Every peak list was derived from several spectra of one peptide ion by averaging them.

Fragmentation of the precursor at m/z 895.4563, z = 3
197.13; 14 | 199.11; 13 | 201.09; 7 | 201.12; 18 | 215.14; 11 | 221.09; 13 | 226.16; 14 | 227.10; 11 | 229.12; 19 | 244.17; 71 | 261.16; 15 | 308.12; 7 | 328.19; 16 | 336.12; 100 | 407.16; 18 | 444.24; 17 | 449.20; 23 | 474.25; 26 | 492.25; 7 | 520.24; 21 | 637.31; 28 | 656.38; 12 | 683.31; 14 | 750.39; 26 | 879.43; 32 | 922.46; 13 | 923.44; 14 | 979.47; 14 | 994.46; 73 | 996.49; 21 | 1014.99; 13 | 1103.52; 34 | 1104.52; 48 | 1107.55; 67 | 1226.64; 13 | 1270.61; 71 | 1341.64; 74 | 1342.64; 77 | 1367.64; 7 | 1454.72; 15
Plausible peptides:
#1 ALAQAMHQAGKPLGFM[Oxidation]C[Carbamidomethyl]IAPAM[Oxidation]LPK, 55%
#2 ALAQAM[Oxidation]HQAGKPLGFM[Oxidation]C[Carbamidomethyl]IAPAMLPK, 5%
What each peak is (best match):
226.16: y2-H2O
244.17: y2
922.46: b9
979.47: b10
1107.55: b11
1367.64: y12

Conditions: The sample analysed here came from Escherichia coli. Fragment ions were generated by HCD.